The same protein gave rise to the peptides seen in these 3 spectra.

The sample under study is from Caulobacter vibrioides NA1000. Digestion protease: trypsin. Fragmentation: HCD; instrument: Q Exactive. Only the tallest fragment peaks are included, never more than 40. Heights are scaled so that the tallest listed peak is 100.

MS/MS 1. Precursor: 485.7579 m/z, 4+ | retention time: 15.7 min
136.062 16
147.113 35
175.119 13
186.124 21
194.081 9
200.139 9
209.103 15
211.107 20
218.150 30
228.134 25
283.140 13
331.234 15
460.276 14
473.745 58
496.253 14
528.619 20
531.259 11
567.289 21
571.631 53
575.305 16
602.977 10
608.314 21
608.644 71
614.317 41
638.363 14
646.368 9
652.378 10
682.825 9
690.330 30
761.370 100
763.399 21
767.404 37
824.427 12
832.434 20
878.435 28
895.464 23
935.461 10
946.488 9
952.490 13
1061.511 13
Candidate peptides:
- VQEVRAPVDGKADDELAK (99%)
Assigned peaks:
y1: 147.113
GK internal: 186.124
a2: 200.139
b2-NH3: 211.107
y2: 218.150
b2: 228.134
y3: 331.234
y4: 460.276
y9(2+): 473.745
y15(3+): 528.619
y10(2+): 531.259
y16(3+): 571.631
y5: 575.305
y17(3+): 614.317
y6: 690.330
y7: 761.370
y9: 946.488
y10: 1061.511

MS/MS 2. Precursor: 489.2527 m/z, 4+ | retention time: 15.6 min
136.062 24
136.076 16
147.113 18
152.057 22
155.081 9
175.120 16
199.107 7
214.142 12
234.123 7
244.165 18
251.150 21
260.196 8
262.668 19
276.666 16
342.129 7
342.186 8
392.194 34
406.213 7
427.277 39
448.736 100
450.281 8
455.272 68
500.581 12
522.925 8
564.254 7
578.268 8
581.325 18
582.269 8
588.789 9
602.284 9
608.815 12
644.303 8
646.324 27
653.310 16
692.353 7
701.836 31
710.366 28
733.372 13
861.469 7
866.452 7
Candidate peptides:
- ARGGLPPEDAEKTEDQLK (99%)
Assigned peaks:
y1: 147.113
y2: 260.196
b6(2+): 276.666
PED internal: 342.129
b4: 342.186
a5: 427.277
b5: 455.272
y13(3+): 500.581
y10(2+): 588.789
y11-H2O(2+): 644.303
y11(2+): 653.310
y12(2+): 701.836
y6: 733.372
y7: 861.469

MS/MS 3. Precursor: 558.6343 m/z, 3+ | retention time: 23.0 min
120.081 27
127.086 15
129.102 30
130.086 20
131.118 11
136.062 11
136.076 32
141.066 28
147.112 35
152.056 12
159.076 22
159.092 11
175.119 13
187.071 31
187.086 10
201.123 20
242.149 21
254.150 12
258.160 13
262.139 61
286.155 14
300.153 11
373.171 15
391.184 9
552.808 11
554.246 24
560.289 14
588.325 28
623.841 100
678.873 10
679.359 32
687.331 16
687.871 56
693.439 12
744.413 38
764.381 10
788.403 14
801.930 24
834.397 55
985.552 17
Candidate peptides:
- ADLQAALRAPIYEDK (99%)
Assigned peaks:
y1-H2O: 129.102
y1-NH3: 130.086
imm Y: 136.076
y1: 147.112
a2: 159.076
b2: 187.071
y3-H2O(2+): 187.086
LQ internal: 242.149
y2: 262.139
b3: 300.153
y3-H2O: 373.171
y3: 391.184
y9(2+): 552.808
y4: 554.246
y10(2+): 588.325
y11(2+): 623.841
y12-NH3(2+): 679.359
y12(2+): 687.871
y13(2+): 744.413
y6: 764.381
y14(2+): 801.930

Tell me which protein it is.
Trigger factor (tig, B8GX17).

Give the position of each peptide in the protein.
VQEVRAPVDGKADDELAK (245-262), ARGGLPPEDAEKTEDQLK (329-346), ADLQAALRAPIYEDK (405-419).

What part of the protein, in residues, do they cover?
51/452 residues (11%).